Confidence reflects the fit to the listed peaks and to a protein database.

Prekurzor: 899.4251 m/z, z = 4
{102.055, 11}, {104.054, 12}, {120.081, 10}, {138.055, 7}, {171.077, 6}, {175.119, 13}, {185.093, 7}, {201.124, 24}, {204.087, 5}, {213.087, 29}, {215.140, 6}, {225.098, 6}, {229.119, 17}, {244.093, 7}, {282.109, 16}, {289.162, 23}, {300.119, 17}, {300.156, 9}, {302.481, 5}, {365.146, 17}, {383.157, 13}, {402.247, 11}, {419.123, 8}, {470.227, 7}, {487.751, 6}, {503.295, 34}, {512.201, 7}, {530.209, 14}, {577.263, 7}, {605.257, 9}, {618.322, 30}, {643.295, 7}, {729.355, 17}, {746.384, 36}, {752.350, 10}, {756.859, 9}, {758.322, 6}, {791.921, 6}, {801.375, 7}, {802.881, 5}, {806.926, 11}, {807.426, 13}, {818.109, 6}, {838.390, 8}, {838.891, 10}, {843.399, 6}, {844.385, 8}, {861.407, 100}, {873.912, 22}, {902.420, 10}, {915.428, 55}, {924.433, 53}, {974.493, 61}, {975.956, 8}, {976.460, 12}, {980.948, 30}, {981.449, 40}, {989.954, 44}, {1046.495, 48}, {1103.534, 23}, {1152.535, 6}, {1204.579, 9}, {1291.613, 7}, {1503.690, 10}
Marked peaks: E immonium = 102.055, M immonium = 104.054, y1 = 175.119, int(PD-CO) = 185.093, a2 = 201.124, int(PD) = 213.087, int(TI) = 215.140, b2 = 229.119, int(DQ) = 244.093, int(PDS-H2O) = 282.109, y2 = 289.162, int(PDS) = 300.119, b3 = 300.156, y3 = 402.247, b5-H2O = 470.227, y8^2 = 487.751, y4 = 503.295, int(PDSTE) = 530.209, y5 = 618.322, int(PDSTEI) = 643.295, y6-NH3 = 729.355, y6 = 746.384, y13^2 = 752.350, b13^2 = 756.859, b14^2 = 838.390, b14^2 iso1 = 838.891, y7-H2O = 843.399, y7-NH3 = 844.385, y7 = 861.407, b15^2 = 873.912, y23^3 = 915.428, b16^2 = 924.433, y8 = 974.493, b17-H2O^2 = 980.948, b17-NH3^2 = 981.449, b17^2 = 989.954, b18^2 = 1046.495, y9 = 1103.534, b20^2 = 1152.535, y10 = 1204.579, y11 = 1291.613, y13 = 1503.690
Rank 1: DIASTPHELYRNDYATMLPDSTEIDQDTINR (very high)
Chemical formula: C152H236N42O57S
Calculated mass: 3593.6580 Da
Share of listed intensity explained: 83%
Neutral mass: 3593.671 Da

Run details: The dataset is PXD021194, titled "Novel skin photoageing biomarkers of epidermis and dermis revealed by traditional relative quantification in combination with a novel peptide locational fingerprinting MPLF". Taxon: Homo sapiens. Enzymatic digestion was performed using trypsin. The instrument was Q Exactive.